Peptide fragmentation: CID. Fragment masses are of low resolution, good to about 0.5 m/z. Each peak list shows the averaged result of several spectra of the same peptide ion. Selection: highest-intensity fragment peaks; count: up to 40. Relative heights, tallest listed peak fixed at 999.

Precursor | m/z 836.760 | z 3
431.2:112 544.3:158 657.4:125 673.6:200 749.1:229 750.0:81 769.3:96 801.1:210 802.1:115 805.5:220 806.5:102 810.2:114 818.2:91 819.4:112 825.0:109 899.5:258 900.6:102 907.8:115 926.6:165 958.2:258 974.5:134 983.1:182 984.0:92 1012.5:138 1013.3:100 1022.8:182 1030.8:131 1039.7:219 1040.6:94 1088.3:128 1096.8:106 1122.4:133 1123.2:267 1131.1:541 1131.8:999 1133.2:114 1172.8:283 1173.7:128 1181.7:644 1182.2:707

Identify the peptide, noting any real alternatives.
1. FVSMETDSDDKQLLNQILNAVK 0.99

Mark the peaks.
- 431.2: y4
- 544.3: y5
- 657.4: y6
- 899.5: y8
- 1012.5: y9
- 907.8: y16^2+
- 958.2: y17^2+
- 1022.8: y18^2+
- 1088.3: y19^2+
- 1131.8: y20^2+
- 810.2: b7
- 805.5: b14^2+
- 926.6: b16^2+
- 983.1: b17^2+
- 1039.7: b18^2+
- 1096.8: b19^2+
- 1181.7: b21^2+
- 749.1: y13^2+ or b13^2+
- 1123.2: b20-18^2+ or y20-17^2+
- 900.6: y8 isotope

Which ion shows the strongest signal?
It is y20^2+ at m/z 1131.8: the last 20 residues (SMETDSDDKQLLNQILNAVK), charge 2+.

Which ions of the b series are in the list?
b7, b14, b16, b17, b18, b19 and b21.

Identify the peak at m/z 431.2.
The signal at m/z 431.2 corresponds to y4, namely the last 4 residues (NAVK), charge 1+.